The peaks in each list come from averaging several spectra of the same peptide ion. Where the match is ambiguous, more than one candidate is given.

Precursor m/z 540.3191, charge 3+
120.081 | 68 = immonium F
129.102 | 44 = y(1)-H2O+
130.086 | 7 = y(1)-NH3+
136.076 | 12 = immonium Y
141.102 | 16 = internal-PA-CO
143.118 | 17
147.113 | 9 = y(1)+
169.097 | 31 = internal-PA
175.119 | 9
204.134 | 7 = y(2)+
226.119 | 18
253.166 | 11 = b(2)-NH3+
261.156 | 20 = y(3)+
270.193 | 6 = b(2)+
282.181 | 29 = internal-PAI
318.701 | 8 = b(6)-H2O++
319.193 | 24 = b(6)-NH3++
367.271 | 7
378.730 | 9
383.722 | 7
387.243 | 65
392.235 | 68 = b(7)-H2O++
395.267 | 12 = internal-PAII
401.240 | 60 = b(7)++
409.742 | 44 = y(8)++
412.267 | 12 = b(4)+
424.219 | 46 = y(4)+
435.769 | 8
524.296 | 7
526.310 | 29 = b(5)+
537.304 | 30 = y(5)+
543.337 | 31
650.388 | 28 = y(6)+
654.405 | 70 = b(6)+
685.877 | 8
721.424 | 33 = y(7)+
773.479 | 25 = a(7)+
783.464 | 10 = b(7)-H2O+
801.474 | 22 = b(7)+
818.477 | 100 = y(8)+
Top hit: LRAANKFPAIIYGGK
P(correct): 0.99
Mods: none
Share of listed intensity explained: 83%
Protein match: Large ribosomal subunit protein bL25 (rplY, P68919)
Species: Escherichia coli
Order not fixed by the main ion series: L1-R2

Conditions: Organism: Escherichia coli. Fragmentation technique: HCD.